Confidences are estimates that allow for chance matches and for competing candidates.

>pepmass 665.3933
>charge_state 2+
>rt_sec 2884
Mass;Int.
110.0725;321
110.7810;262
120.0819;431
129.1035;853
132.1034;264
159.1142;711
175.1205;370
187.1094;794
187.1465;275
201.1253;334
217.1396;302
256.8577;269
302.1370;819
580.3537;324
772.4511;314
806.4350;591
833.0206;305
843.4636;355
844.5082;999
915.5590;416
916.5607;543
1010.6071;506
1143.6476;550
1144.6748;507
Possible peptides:
* SVDLAAIRALMGL | 90%
Formula: C58H104N16O17S
Precursor error: +17.6 ppm
Bond coverage: 6 of 12
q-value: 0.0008
Source protein: Cobyric acid synthase (cobQ, A0A8S0W8L8)
Species: Acididesulfobacillus acetoxydans
Stretches of unproven order: S1-V2, A6-L10, M11-G12
What each peak is: 844.5082 = y8 | 302.1370 = b3 | 187.1094 = b2 | 159.1142 = a2 | 1143.6476 = y11 | 1010.6071 = b10 | 915.5590 = y9 | 132.1034 = y1

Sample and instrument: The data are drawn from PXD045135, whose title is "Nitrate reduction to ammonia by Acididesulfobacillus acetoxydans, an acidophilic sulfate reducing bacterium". organism=Acididesulfobacillus acetoxydans. Recorded for this sample: strain: DSM 29876; material: cells; medium: anoxic basal medium with glycerol and yeast extract; time: mid-exponential phase; treatment: sulfate as electron acceptor (20 mM sulfate). Proteolysis was carried out with trypsin. Recorded with HCD fragmentation (instrument: Orbitrap Exploris 480).